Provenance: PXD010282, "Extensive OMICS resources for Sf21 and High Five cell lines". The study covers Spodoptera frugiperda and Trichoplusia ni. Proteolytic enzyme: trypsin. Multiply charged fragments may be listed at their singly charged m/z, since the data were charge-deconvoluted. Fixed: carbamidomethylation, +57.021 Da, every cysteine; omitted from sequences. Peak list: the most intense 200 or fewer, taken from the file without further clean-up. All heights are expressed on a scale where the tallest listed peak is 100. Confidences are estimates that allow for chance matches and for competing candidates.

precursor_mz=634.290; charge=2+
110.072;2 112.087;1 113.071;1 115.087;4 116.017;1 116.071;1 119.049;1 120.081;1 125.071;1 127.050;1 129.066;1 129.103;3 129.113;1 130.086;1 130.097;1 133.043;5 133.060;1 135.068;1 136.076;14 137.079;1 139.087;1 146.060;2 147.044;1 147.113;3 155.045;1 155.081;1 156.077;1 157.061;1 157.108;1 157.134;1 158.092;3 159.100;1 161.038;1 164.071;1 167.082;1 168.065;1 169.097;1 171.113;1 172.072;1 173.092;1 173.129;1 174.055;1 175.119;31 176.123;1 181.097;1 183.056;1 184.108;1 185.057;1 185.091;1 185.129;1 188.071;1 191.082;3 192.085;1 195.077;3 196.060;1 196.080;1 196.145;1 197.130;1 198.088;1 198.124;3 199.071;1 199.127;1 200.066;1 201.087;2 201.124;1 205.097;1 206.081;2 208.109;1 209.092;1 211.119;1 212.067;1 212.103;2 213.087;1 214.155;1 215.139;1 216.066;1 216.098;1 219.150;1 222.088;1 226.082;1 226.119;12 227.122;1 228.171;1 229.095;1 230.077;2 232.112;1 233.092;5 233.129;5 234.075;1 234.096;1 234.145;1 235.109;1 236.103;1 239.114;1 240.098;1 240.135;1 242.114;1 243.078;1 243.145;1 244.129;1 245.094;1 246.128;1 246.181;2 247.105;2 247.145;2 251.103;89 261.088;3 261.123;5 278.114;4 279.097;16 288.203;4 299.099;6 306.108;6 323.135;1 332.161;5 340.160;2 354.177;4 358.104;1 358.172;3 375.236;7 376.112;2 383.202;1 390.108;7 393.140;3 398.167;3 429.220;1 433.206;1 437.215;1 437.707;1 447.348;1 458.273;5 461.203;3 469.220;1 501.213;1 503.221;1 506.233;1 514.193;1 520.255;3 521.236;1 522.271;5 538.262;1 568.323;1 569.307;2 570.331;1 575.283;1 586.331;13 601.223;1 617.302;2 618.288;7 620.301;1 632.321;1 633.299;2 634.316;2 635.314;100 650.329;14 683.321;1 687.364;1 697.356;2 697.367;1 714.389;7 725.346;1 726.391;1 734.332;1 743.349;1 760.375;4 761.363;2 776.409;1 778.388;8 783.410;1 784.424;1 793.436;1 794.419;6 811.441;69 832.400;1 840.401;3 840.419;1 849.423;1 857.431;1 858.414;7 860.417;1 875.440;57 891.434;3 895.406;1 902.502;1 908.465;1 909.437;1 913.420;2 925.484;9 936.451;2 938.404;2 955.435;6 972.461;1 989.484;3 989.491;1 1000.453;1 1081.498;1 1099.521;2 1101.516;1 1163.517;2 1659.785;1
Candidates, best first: {"DYNPQQM[+15.9949]SIR": "50%", "DYNPQQM[+15.9949]SLR": "50%"}
I/L variants: identical fragment masses.
Fragment ions (first sequence):
y1: 175.12
y2: 288.20
y3: 375.24
y4: 522.27
y5: 650.33
y6: 778.39
y7: 875.44
y8: 989.48
b2: 279.10
b3: 393.14
y1-18: 157.11
y1-17: 158.09
y4-64: 458.27
y5-64: 586.33
y5-18: 632.32
y6-64: 714.39
y6-18: 760.38
y6-17: 761.36
y7-64: 811.44
y7-18: 857.43
y7-17: 858.41
y7-18^2: 429.22
y8-64: 925.48
y8-17: 972.46
b2-18: 261.09
b3-17: 376.11
b5-17: 601.22
a2: 251.10
int(SI-28): 173.13
int(NP-28): 184.11
int(PQ-28): 198.12
int(SI): 201.12
int(NP): 212.10
int(PQ): 226.12
int(YN): 278.11
int(NPQ): 340.16
int(PQQ): 354.18
int(PQQM[+15.9949]): 501.21
int(YNPQ): 503.22
immonium R-17: 112.09
immonium R: 129.11
immonium Y: 136.08
immonium Y iso1: 137.08
y1 iso1: 176.12
int(PQ-28) iso1: 199.13
int(PQ) iso1: 227.12